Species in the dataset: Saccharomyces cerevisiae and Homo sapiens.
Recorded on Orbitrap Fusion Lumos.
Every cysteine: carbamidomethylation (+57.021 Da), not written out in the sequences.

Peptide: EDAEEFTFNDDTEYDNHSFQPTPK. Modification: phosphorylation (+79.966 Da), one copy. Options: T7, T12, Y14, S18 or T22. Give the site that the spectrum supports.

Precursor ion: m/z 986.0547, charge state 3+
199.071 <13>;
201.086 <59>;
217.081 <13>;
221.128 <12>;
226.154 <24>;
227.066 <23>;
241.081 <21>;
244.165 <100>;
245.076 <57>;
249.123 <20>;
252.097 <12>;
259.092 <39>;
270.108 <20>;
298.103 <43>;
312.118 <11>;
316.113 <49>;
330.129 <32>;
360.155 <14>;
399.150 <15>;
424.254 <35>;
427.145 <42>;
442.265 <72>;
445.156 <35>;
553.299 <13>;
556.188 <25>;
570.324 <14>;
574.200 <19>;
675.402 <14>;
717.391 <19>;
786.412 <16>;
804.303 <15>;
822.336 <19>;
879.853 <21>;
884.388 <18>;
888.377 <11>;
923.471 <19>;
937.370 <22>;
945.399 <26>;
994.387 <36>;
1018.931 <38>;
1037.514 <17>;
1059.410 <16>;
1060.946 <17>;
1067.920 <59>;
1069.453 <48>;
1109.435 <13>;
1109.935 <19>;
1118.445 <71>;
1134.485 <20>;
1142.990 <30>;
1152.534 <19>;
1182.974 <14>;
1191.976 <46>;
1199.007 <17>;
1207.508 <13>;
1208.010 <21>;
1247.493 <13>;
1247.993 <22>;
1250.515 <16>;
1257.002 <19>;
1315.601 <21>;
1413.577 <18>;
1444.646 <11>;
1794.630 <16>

Take y7 at 884.388 and y10 at 1250.515: this evidence fits S18 and not Y14. Fits S18, not T22: y4 at 442.265, y5 at 570.324 and y6 at 717.391. Checked against y7 at 884.388, y10 at 1250.515 and y11 at 1413.577: S18 fits, no fit for T12. Site = S18; peptide = EDAEEFTFNDDTEYDNHS[+79.9663]FQPTPK.

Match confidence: 0.99
Annotated peaks: y2 +PK = 244.165, y4 +PT = 442.265, y5 +Q = 570.324, y6 +F = 717.391, y7 +S[+79.9663] = 884.388, y10 +DNH = 1250.515, y11 +Y = 1413.577, y14++ +DTE = 879.853, y15++ +D = 937.370, y16++ +N = 994.387, y17++ +F = 1067.920, y18++ +T = 1118.445, y19++ +F = 1191.976, b2 +ED = 245.076, b3 +A = 316.113, b4 +E = 445.156, b5 +E = 574.200, y2-H2O = 226.154, y4-H2O = 424.254, y5-NH3 = 553.299, y7-H3PO4 = 786.412, y8-H3PO4 = 923.471, y9-H3PO4 = 1037.514, y10-H3PO4 = 1152.534, y11-H3PO4 = 1315.601, y12-H3PO4 = 1444.646, y15-H3PO4++ = 888.377, y16-H3PO4++ = 945.399, y17-H3PO4++ = 1018.931, y17-NH3++ = 1059.410, y18-H3PO4++ = 1069.453, y18-H2O++ = 1109.435, y18-NH3++ = 1109.935, y19-H3PO4++ = 1142.990, y19-H2O++ = 1182.974, y20-H3PO4++ = 1207.508, y20-H2O++ = 1247.493, y20-NH3++ = 1247.993, b2-H2O = 227.066, b3-H2O = 298.103, b4-H2O = 427.145, b5-H2O = 556.188, b7-H2O = 804.303, a2 = 217.081, internal-AE = 201.086, internal-FT-CO = 221.128, internal-EE-H2O = 241.081, internal-FT = 249.123, internal-EE = 259.092, internal-AEE-H2O = 312.118, internal-AEE = 330.129, y20-H3PO4++ iso1 = 1208.010